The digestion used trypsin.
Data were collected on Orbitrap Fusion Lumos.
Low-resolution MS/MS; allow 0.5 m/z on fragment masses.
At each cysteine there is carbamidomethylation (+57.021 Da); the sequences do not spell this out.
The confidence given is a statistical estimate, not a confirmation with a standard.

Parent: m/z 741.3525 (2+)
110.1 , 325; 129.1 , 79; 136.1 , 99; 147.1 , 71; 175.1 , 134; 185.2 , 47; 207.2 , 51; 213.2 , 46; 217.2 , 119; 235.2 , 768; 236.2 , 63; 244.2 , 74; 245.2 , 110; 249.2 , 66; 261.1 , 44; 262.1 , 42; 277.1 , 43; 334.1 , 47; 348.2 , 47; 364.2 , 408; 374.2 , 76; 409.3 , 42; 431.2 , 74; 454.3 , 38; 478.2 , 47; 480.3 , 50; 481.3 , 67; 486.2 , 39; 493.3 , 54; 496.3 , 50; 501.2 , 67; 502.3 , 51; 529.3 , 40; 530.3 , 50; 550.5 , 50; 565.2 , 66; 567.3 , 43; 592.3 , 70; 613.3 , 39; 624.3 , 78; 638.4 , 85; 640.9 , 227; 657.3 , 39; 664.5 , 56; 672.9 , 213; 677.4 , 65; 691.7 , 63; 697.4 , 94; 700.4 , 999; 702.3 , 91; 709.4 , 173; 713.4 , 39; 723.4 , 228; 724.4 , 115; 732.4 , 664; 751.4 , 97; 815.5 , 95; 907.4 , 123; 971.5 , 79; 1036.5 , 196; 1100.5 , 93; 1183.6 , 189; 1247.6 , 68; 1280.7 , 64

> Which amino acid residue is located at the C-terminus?
R = arginine.

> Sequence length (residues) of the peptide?
12 residues in total.

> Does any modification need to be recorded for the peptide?
Yes. Modification entry: oxidation on M10.

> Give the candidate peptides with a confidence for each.
HPFEGVLHNM(+15.99)ER, probability 99%

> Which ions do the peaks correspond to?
[(235.2, "b2"), (732.4, "p-H2O++"), (364.2, "b3-H2O"), (672.9, "y11++"), (175.1, "y1"), (217.2, "b2-H2O"), (815.5, "y6"), (1100.5, "y9"), (702.3, "y5"), (971.5, "y8"), (624.3, "y10++"), (1247.6, "y10"), (565.2, "y4"), (493.3, "b4-H2O"), (207.2, "a2"), (486.2, "y8++")]

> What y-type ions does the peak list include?
y1, y4, y5, y6, y8, y9, y10 and y11.